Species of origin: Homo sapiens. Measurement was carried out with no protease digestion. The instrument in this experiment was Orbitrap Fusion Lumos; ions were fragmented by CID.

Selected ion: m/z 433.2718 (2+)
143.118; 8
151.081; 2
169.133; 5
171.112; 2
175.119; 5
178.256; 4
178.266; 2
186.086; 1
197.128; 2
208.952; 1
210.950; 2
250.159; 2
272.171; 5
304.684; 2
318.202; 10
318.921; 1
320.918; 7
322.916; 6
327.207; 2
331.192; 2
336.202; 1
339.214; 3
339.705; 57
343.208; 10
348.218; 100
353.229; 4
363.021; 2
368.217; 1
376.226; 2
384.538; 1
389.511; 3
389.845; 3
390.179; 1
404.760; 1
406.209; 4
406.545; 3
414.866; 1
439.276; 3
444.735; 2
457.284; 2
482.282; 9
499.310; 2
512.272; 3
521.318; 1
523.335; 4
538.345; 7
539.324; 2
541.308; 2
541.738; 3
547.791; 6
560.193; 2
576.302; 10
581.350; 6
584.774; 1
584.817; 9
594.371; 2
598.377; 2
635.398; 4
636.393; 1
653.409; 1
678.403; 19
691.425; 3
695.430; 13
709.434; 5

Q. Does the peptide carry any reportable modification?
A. No, nothing to report.

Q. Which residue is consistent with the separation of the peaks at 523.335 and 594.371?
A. Between the peaks lies a gap of 71.036, matching alanine (A), for which the residue mass is 71.037.

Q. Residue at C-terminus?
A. Arginine, R.

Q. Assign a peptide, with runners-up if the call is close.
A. GIPVRAPR, probability 0.99

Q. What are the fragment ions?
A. a2 at 143.118; PV-28 internal at 169.133; b2 at 171.112; y1 at 175.119; PV internal at 197.128; y4(2+) at 250.159; y2 at 272.171; y6-17(2+) at 339.705; y3 at 343.208; y6(2+) at 348.218; PVR internal at 353.229; y7(2+) at 404.760; y4-17 at 482.282; y4 at 499.310; PVRAP internal at 521.318; b5 at 523.335; y5-17 at 581.350; b6 at 594.371; y5 at 598.377; y6-17 at 678.403; b7 at 691.425; y6 at 695.430

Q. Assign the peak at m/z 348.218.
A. The m/z 348.218 peak is y6(2+), meaning the last 6 residues (PVRAPR), charge 2+.

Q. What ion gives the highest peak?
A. The identity of the m/z 348.218 peak is y6(2+): the last 6 residues (PVRAPR), charge 2+.

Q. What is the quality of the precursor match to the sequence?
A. The expected m/z is 433.2720, making the error -0.4 ppm.

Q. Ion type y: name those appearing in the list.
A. y1, y2, y3, y4, y5, y6 and y7.